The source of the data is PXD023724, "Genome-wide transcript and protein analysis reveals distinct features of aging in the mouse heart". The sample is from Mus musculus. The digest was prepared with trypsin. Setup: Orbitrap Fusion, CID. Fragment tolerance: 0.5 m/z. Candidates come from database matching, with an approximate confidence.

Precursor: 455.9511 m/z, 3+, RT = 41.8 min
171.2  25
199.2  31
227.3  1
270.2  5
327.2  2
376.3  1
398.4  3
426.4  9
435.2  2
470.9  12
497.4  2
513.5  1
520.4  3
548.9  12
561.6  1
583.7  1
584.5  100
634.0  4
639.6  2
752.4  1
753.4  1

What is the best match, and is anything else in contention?
VVAGVATALAHK(+229.16) (almost certain, 99%)

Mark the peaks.
376.3 y1
584.5 y3
435.2 y6^2
470.9 y7^2
520.4 y8^2
548.9 y9^2
634.0 y11^2
199.2 b2
270.2 b3
327.2 b4
426.4 b5
497.4 b6
171.2 a2
398.4 a5

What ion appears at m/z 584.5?
The ion at m/z 584.5 is y3, corresponding to the last 3 residues (AHK), charge 1+.